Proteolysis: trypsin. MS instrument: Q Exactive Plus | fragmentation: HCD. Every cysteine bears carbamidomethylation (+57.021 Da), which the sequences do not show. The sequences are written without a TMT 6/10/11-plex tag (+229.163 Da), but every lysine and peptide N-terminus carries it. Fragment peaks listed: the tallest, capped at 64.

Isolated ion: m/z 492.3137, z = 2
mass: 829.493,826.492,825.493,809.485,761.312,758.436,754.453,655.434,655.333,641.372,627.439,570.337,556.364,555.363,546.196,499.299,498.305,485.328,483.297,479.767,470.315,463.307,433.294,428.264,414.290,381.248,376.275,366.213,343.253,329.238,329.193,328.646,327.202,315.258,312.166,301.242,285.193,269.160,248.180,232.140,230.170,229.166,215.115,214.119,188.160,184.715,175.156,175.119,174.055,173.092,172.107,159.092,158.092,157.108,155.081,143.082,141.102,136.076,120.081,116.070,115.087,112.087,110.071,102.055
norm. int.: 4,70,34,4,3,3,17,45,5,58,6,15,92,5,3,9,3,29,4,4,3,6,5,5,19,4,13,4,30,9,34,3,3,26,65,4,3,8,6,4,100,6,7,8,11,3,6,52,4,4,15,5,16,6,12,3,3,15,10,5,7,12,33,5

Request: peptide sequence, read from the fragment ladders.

The precursor ion at m/z 492.3137 carries charge 2+, so its neutral mass is 982.613 Da.

y ions, from the C-terminus, starting at water plus a proton (19.018):
y1 175.119: +156.101 = R
y2 232.140: +57.021 = G
y3 329.193: +97.053 = P
y4 428.264: +99.071 = V
y5 499.299: +71.035 = A
y6 570.337: +71.038 = A
y7 641.372: +71.035 = A
From: last y ion; to: whole peptide (MH+); difference: 342.25 = L/I with the terminal +229.16

Beginning at a proton (1.007), read the b ions from the N-terminus:
b1 343.253: +342.246 = L/I with the terminal +229.16
b2 414.290: +71.037 = A
b3 485.328: +71.038 = A
b4 556.364: +71.036 = A
b5 655.434: +99.070 = V
Last b -> MH+ - H2O (whole peptide): 310.18 = unidentified residues

The matched peptide reads IAAAVPGR and has a calculated mass of 982.613 Da. The mass differences alone cannot distinguish L from I.

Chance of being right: 99%
Peak identities: 175.119: y1+ | 232.140: y2+ | 329.193: y3+ | 428.264: y4+ | 499.299: y5+ | 570.337: y6+ | 641.372: y7+ | 343.253: b1+ | 414.290: b2+ | 485.328: b3+ | 556.364: b4+ | 655.434: b5+ | 157.108: y1-H2O+ | 158.092: y1-NH3+ | 215.115: y2-NH3+ | 312.166: y3-NH3+ | 315.258: a1+ | 627.439: a5+ | 115.087: int(AA-CO) | 143.082: int(AA) | 155.081: int(PG) | 214.119: int(AAA) | 112.087: immonium R-NH3 | 230.170: intact tag